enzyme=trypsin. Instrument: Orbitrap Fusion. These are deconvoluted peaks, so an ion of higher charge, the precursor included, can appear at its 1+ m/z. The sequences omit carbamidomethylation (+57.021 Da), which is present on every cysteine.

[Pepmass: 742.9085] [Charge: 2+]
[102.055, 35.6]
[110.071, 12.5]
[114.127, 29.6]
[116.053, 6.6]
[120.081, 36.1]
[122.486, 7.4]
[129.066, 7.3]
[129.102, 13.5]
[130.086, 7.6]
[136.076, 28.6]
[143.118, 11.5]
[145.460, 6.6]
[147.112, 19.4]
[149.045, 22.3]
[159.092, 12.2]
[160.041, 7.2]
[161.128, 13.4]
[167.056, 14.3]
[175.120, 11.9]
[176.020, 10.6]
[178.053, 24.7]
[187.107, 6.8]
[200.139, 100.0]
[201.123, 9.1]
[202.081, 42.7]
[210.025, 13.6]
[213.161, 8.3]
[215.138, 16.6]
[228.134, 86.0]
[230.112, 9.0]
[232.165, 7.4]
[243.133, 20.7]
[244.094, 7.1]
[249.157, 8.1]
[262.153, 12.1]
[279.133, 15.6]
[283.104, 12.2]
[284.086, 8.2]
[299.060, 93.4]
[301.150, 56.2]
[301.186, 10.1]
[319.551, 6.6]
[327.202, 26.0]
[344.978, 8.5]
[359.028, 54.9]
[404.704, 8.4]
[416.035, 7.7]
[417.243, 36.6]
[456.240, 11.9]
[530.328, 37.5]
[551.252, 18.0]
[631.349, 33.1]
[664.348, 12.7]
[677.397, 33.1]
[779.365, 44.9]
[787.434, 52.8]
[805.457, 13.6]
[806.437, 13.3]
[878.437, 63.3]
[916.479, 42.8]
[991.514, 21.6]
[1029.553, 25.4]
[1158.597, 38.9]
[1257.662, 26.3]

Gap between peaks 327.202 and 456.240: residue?
The residue matching the gap of 129.038 is glutamate (E), residue mass 129.043.

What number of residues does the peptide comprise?
14 residues long.

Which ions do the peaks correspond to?
- y1, 175.120
- y2, 262.153
- y6, 631.349
- y8, 787.434
- y9, 916.479
- y10, 1029.553
- y11, 1158.597
- y12, 1257.662
- b2, 228.134
- b3, 327.202
- b4, 456.240
- a2, 200.139
- immonium E, 102.055

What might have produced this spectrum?
NIVELEGVGQALSR
Certainty: very high
Runners-up: none

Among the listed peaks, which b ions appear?
b2, b3 and b4.